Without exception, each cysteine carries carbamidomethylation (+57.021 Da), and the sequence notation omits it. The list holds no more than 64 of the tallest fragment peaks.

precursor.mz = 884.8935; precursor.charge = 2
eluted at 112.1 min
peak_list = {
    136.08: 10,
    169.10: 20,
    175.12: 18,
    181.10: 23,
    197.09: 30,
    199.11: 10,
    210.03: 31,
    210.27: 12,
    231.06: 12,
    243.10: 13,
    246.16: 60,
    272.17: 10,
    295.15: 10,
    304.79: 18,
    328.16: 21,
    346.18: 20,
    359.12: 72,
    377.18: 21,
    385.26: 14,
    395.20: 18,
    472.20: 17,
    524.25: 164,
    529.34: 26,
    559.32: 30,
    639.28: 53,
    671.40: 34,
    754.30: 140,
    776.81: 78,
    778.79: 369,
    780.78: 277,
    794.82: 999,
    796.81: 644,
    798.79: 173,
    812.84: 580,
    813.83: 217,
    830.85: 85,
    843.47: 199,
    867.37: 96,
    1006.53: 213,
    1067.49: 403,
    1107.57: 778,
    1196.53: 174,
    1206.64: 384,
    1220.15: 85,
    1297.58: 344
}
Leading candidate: DDQLTESLLDDYDAR
Match probability: 99%
PTMs: none; Formula: C73H113N19O32; Calculated mass: 1767.7799 Da; Precursor error: -4.2 ppm; Explained intensity: 22%; Backbone bonds with an ion: 11 of 14; Protein: ELMO domain-containing protein (CHLRE_12g557252v5, A0A2K3D5R4); Position in protein: 12-26; Organism: Chlamydomonas reinhardtii; Order not fixed by the main ion series: S7-L8, Y12-D13
Interpreted peaks: 136.08 Imm-Y | 175.12 y1 | 231.06 b2 | 246.16 y2 | 359.12 b3 | 472.20 b4 | 524.25 y4 | 639.28 y5 | 754.30 y6 | 867.37 y7 | 1067.49 y9 | 1196.53 y10 | 1297.58 y11

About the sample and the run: The specimen is from Chlamydomonas reinhardtii. Enzyme: trypsin. Spectra from Q Exactive HF.